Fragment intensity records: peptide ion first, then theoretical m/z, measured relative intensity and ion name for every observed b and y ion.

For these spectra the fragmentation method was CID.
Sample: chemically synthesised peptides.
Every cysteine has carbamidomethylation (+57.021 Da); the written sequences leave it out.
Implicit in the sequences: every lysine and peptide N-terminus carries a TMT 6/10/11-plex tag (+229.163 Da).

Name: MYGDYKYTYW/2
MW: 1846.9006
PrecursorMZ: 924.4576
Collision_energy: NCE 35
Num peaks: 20
361.211 120 b(1)+
368.160 20 y(2)+
524.274 100 b(2)+
581.295 50 b(3)+
608.825 260 b(6)++
632.271 10 y(4)+
690.357 370 b(7)++
696.322 999 b(4)+
740.881 669 b(8)++
744.356 20 y(9)++
822.413 729 b(9)++
859.386 90 b(5)+
989.529 80 y(5)+
1152.593 849 y(6)+
1216.644 50 b(6)+
1267.620 50 y(7)+
1324.641 160 y(8)+
1379.707 20 b(7)+
1480.755 20 b(8)+
1487.704 230 y(9)+

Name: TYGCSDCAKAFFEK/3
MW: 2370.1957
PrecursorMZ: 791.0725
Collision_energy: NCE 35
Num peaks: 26
331.218 96 b(1)+
376.276 384 y(1)+
435.750 19 y(5)++
494.281 77 b(2)+
505.318 96 y(2)+
551.303 38 b(3)+
614.379 135 y(6)++
649.897 135 y(7)++
652.387 269 y(3)+
711.333 77 b(4)+
729.913 999 y(8)++
751.363 461 b(9)++
798.365 19 b(5)+
799.455 192 y(4)+
830.942 58 y(10)++
860.415 211 b(11)++
870.492 250 y(5)+
910.957 96 y(11)++
913.392 730 b(6)+
933.950 192 b(12)++
939.468 327 y(12)++
998.471 230 b(13)++
1021.000 519 y(13)++
1073.423 58 b(7)+
1144.460 38 b(8)+
1458.818 19 y(8)+

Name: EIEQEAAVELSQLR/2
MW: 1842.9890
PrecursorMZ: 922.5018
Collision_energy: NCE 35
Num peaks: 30
288.203 19 y(2)+
359.213 327 b(1)+
416.262 58 y(3)+
458.267 58 y(8)++
472.297 365 b(2)+
493.785 19 y(9)++
503.294 134 y(4)+
558.306 96 y(10)++
601.339 500 b(3)+
616.378 519 y(5)+
622.336 77 y(11)++
686.857 134 y(12)++
729.398 173 b(4)+
743.399 115 y(13)++
844.489 423 y(7)+
858.441 999 b(5)+
915.526 134 y(8)+
929.478 384 b(6)+
986.563 749 y(9)+
1000.515 692 b(7)+
1099.583 538 b(8)+
1115.605 365 y(10)+
1228.626 557 b(9)+
1243.664 576 y(11)+
1341.710 211 b(10)+
1372.707 442 y(12)+
1428.742 134 b(11)+
1485.791 480 y(13)+
1556.801 58 b(12)+
1669.885 192 b(13)+

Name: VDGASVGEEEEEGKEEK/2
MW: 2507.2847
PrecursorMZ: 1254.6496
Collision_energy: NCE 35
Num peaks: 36
376.276 50 y(1)+
444.266 250 b(2)+
501.287 40 b(3)+
505.318 70 y(2)+
572.324 60 b(4)+
634.361 40 y(3)+
659.356 90 b(5)+
758.425 80 b(6)+
782.909 10 y(9)++
815.446 60 b(7)+
847.430 10 y(10)++
875.941 140 y(11)++
925.475 30 y(12)++
944.489 90 b(8)+
968.991 50 y(13)++
991.619 100 y(4)+
1002.494 140 b(15)++
1004.510 40 y(14)++
1033.021 999 y(15)++
1048.640 340 y(5)+
1067.015 160 b(16)++
1073.531 70 b(9)+
1090.534 80 y(16)++
1177.683 350 y(6)+
1202.574 160 b(10)+
1306.725 130 y(7)+
1331.616 160 b(11)+
1435.768 120 y(8)+
1460.659 250 b(12)+
1517.680 20 b(13)+
1564.811 120 y(9)+
1693.853 40 y(10)+
1750.875 270 y(11)+
1849.943 60 y(12)+
1874.938 50 b(14)+
1936.975 120 y(13)+

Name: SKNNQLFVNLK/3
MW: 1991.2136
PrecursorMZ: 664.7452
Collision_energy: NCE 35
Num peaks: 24
337.734 20 b(2)++
376.276 240 y(1)+
394.755 40 b(3)++
451.777 110 b(4)++
489.360 180 y(2)+
515.806 999 b(5)++
572.348 719 b(6)++
602.866 30 y(8)++
603.403 569 y(3)+
645.882 619 b(7)++
695.416 529 b(8)++
702.471 430 y(4)+
752.438 450 b(9)++
788.503 20 b(3)+
808.980 190 b(10)++
838.517 40 y(10)++
849.540 460 y(5)+
902.546 50 b(4)+
962.624 120 y(6)+
1030.605 30 b(5)+
1090.682 20 y(7)+
1143.689 30 b(6)+
1290.757 20 b(7)+
1389.825 10 b(8)+

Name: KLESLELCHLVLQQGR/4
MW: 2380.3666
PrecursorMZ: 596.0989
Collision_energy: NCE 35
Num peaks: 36
175.119 10 y(1)+
294.218 10 b(1)++
350.709 10 y(6)++
360.199 30 y(3)+
407.251 20 y(7)++
408.561 90 y(10)+++
415.281 50 b(3)++
458.797 30 b(4)++
475.780 100 y(8)++
488.258 130 y(4)+
489.270 30 y(12)+++
515.339 80 b(5)++
518.280 20 y(13)+++
523.634 949 b(9)+++
555.795 20 y(9)++
561.329 649 b(10)+++
579.860 280 b(6)++
587.428 50 b(1)+
601.342 200 y(5)+
612.338 40 y(10)++
632.046 90 b(12)+++
636.402 350 b(7)++
674.732 50 b(13)+++
676.859 10 y(11)++
700.512 649 b(2)+
716.418 999 b(8)++
717.418 180 b(14)+++
733.401 10 y(12)++
736.426 30 b(15)+++
776.917 10 y(13)++
784.947 230 b(9)++
813.494 210 y(7)+
841.489 20 b(10)++
891.023 30 b(11)++
947.565 10 b(12)++
950.553 30 y(8)+

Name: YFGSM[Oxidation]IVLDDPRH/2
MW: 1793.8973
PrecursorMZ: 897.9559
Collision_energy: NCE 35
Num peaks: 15
393.234 20 b(1)+
409.231 809 y(3)+
524.258 30 y(4)+
540.302 20 b(2)+
752.369 10 y(6)+
820.421 80 b(12)++
831.391 40 b(5)+
851.437 10 y(7)+
944.475 20 b(6)+
1043.543 30 b(7)+
1156.627 30 b(8)+
1271.654 160 b(9)+
1386.681 999 b(10)+
1402.678 10 y(12)+
1639.835 10 b(12)+

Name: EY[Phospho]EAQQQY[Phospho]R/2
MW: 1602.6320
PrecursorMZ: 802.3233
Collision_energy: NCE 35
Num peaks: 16
337.637 40 y(4)++
359.213 350 b(1)+
418.149 190 y(2)+
501.706 10 y(7)++
546.207 260 y(3)+
602.242 290 b(2)+
623.221 50 y(8)++
674.266 100 y(4)+
731.285 999 b(3)+
873.361 589 y(6)+
930.381 739 b(5)+
1002.404 100 y(7)+
1058.439 380 b(6)+
1186.498 200 b(7)+
1245.434 170 y(8)+
1429.528 200 b(8)+

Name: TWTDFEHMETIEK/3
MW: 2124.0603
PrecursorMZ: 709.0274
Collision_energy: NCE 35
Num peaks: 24
331.218 20 b(1)+
376.276 320 y(1)+
490.270 30 y(6)++
505.318 539 y(2)+
517.297 20 b(2)+
558.800 140 y(7)++
573.775 999 b(7)++
618.402 280 y(3)+
623.321 10 y(8)++
639.295 280 b(8)++
696.855 20 y(9)++
719.450 310 y(4)+
733.372 360 b(4)+
754.340 370 b(10)++
804.892 30 y(11)++
810.882 70 b(11)++
848.493 370 y(5)+
875.403 110 b(12)++
880.440 40 b(5)+
897.932 30 y(12)++
979.533 180 y(6)+
1009.483 330 b(6)+
1116.592 30 y(7)+
1146.542 40 b(7)+

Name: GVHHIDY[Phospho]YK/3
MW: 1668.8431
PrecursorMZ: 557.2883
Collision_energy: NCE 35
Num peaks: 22
262.163 20 b(3)++
270.173 30 y(2)++
287.192 50 b(1)+
330.693 619 b(4)++
376.276 220 y(1)+
386.260 150 b(2)+
387.235 360 b(5)++
391.688 10 y(3)++
444.748 579 b(6)++
449.201 60 y(4)++
505.743 170 y(5)++
523.319 999 b(3)+
539.339 450 y(2)+
566.263 80 b(7)++
574.273 420 y(6)++
642.802 30 y(7)++
647.795 70 b(8)++
660.378 210 b(4)+
773.462 30 b(5)+
782.369 310 y(3)+
897.396 719 y(4)+
1010.480 160 y(5)+

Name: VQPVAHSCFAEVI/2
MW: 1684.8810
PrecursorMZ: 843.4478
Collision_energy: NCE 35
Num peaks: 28
329.239 30 b(1)+
431.250 20 y(4)+
457.297 60 b(2)+
474.777 20 b(7)++
481.724 10 y(8)++
517.242 20 y(9)++
554.792 70 b(8)++
566.776 10 y(10)++
578.318 10 y(5)+
615.303 50 y(11)++
628.326 170 b(9)++
653.418 150 b(4)+
663.845 350 b(10)++
724.456 120 b(5)+
728.366 989 b(11)++
738.349 60 y(6)+
777.900 999 b(12)++
825.381 480 y(7)+
861.514 90 b(6)+
948.546 50 b(7)+
962.440 40 y(8)+
1033.477 50 y(9)+
1108.577 70 b(8)+
1132.546 20 y(10)+
1229.598 40 y(11)+
1326.683 10 b(10)+
1357.657 20 y(12)+
1455.725 30 b(11)+